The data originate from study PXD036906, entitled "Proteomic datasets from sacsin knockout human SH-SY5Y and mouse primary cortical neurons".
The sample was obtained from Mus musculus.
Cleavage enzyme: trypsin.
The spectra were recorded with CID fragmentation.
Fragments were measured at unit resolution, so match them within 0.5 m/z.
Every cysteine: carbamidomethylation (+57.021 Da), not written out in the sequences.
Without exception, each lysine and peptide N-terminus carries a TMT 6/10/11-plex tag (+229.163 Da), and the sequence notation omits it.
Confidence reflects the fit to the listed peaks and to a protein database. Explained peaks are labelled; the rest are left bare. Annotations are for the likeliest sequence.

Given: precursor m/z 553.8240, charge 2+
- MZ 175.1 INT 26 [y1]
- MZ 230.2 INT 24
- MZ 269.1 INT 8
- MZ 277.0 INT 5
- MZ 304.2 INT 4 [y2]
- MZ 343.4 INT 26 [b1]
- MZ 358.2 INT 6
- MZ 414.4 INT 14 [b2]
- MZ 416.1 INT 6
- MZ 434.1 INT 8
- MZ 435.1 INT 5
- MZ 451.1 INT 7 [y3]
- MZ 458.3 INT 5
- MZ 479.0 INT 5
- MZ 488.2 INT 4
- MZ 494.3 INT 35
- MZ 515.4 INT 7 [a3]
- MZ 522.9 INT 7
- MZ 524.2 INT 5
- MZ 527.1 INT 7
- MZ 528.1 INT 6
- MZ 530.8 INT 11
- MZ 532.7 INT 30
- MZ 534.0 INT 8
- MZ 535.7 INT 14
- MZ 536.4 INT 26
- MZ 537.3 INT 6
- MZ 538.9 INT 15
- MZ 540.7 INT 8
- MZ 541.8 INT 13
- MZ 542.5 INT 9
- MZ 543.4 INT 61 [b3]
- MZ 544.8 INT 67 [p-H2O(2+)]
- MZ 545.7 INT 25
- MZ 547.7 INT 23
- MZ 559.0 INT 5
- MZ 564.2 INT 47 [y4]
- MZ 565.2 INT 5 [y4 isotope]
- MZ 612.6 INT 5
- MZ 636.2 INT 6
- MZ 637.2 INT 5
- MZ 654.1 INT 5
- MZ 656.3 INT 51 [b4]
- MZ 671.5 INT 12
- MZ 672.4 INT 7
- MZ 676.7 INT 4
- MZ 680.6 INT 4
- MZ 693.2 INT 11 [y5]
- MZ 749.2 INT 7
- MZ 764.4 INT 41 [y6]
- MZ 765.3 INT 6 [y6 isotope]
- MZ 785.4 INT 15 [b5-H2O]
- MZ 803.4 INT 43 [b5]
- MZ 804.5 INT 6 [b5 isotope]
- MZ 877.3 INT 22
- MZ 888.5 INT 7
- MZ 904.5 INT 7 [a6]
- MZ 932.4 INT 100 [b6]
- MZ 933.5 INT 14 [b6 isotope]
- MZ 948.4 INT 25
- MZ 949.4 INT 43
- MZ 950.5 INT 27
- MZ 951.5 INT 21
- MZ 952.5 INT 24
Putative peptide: LAELFER - 99%
PTMs: only the fixed ones
Elemental formula: C48[13C]4H84N11[15N]O14
Precursor error: -0.0 ppm
Share of listed intensity explained: 50%
Bonds covered: 6 of 6
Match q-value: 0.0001
Protein match: Sorting nexin-32 (Snx32, Q80ZJ7)
Organism: Mus musculus
Stretches of unproven order: none